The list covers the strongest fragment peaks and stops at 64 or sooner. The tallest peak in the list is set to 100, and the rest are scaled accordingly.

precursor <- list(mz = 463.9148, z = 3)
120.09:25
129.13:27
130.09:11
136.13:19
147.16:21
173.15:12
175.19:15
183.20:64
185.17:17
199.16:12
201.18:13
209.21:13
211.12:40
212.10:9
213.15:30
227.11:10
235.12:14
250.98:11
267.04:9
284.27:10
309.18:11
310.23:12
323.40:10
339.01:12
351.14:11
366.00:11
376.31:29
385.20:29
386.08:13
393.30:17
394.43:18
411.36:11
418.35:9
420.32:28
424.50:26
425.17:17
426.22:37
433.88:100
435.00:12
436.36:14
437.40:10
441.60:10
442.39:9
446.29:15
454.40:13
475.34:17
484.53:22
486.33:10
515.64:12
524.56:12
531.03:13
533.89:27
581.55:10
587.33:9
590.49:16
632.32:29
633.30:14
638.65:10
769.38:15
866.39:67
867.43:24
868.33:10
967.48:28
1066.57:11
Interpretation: LPLVTPHTQC[+125.0477]R (almost certain, 99%)
PTMs: N-ethylmaleimide on C10
Calculated monoisotopic mass: 1388.7235 Da
Error: -0.6 ppm
Backbone bonds with an ion: 8 of 10
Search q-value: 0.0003
Species: Homo sapiens
Fragment assignments: 175.19 y1; 632.32 y4; 769.38 y5; 866.39 y6; 433.88 y6++; 967.48 y7; 484.53 y7++; 323.40 y7+++; 1066.57 y8; 533.89 y8++; 590.49 y9++; 426.22 y10+++; 211.12 b2; 183.20 a2; 385.20 y5++ or y2-H2O; 633.30 y4 isotope; 867.43 y6 isotope

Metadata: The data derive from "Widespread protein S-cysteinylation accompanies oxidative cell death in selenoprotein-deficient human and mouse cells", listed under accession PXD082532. The study's record names Homo sapiens and Mus musculus. Sample conditions: extract: in-gel tryptic digest. Enzyme used for proteolysis: trypsin. MS instrument: Orbitrap Fusion Lumos | fragmentation: HCD. MS2 resolution: low (0.5 m/z tolerance).